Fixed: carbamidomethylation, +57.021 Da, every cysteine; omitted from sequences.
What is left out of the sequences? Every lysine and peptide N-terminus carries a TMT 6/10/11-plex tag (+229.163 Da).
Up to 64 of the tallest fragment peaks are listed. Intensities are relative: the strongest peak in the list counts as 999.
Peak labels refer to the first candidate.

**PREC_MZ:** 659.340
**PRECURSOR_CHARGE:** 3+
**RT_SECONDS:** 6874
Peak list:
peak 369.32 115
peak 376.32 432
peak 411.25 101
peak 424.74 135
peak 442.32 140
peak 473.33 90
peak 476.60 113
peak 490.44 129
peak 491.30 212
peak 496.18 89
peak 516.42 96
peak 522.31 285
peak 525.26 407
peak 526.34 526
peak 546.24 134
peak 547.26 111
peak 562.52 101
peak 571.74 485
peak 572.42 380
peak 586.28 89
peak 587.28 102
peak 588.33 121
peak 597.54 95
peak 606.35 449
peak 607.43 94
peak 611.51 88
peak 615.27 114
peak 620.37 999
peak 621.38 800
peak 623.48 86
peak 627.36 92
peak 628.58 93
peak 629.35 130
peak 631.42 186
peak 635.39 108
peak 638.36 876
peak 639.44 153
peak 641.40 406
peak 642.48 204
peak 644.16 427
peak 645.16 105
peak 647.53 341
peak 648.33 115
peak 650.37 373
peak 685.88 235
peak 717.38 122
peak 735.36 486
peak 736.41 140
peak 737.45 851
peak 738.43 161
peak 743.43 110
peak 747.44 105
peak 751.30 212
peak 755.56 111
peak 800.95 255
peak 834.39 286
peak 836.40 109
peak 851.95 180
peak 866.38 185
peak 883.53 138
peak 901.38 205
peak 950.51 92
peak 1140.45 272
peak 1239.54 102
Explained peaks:
y6 2+	369.32
b4 2+	376.32
y3	411.25
y4	525.26
b8 2+ or y5-H2O	620.37
y5	638.36
y5 isotope	639.44
b3	650.37
b10-H2O 2+	717.38
y6	737.45
y6 isotope	738.43
b4	751.30
y7	836.40
b12 2+	851.95
b5	866.38
b13 2+	901.38
y8	950.51
b7	1140.45
b8	1239.54
First choice: LFCTS[Formyl]CNVVLNHVR
Chance of being right: 0.85
Other contenders: -
PTMs: formylation on S5 | Formula: C82[13C]4H139N24[15N]O24S2 | Monoisotopic mass: 1974.9971 Da | Matched intensity: 39% | Backbone bonds with an ion: 11 of 13 | Source protein: CGG triplet repeat-binding protein 1 (CGGBP1, Q9UFW8) | Location: 41-54 | Organism: Homo sapiens | Order taken from the database: L1-C3

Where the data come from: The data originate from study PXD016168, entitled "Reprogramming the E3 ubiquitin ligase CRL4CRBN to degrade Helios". The material is from Homo sapiens. Conditions of this sample: run type: fraction series; strain: Jurkat; material: cells; health: T-cell acute lymphoblastic leukemia cell line; time: 4 hours; tmt channels: vehicle (DMSO) x3, ALV1 1 µM, ALV2 1 µM; fraction: 2. Cleaved with trypsin. Acquisition: CID on Orbitrap Fusion Lumos. Low-resolution MS/MS; allow 0.5 m/z on fragment masses.